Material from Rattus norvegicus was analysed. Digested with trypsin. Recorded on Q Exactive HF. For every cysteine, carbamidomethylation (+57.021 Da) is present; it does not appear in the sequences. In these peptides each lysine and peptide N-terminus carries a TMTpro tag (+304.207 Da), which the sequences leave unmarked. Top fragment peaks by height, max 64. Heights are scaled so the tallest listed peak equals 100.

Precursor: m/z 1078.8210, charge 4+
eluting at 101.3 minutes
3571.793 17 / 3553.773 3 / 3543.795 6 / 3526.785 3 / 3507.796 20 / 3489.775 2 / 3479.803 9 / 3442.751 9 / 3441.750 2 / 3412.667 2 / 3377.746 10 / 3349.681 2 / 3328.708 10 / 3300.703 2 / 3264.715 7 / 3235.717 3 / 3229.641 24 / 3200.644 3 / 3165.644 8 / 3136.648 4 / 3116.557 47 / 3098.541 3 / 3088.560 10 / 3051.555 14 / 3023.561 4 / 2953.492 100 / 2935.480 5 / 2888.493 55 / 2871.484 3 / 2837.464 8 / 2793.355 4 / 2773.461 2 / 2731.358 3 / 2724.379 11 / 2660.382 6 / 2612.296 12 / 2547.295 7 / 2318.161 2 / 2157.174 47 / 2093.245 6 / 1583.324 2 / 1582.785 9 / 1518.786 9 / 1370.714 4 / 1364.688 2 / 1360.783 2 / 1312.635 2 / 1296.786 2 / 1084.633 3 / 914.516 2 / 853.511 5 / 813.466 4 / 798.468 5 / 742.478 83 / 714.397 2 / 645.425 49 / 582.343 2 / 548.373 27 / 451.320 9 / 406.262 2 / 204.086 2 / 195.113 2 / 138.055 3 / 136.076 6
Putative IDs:
#1 TPGRPLSSYGM[Oxidation]DSRPPMAIFELLDYIVNEPPPK 0.85
Elemental formula: C183[13C]14H309N43[15N]4O56S2 | Calculated monoisotopic mass: 4311.2569 Da
Peak labels:
m/z 136.076: imm. Y
m/z 406.262: b1
m/z 451.320: y1
m/z 548.373: y2
m/z 645.425: y3
m/z 742.478: y4
m/z 853.511: y5-H2O
m/z 1084.633: y7
m/z 1360.783: y9
m/z 1518.786: b12-CH4SO
m/z 1582.785: b12
m/z 2318.161: b19-NH3
m/z 2547.295: b21-CH4SO
m/z 2660.382: b22-CH4SO
m/z 2724.379: b22
m/z 2773.461: b23-CH4SO
m/z 2837.464: b23
m/z 2888.493: b24-CH4SO
m/z 2935.480: b24-NH3
m/z 3051.555: b25-CH4SO
m/z 3098.541: b25-NH3
m/z 3377.746: b28-CH4SO
m/z 3441.750: b28
m/z 3442.751: b28 iso1
m/z 3553.773: b29-NH3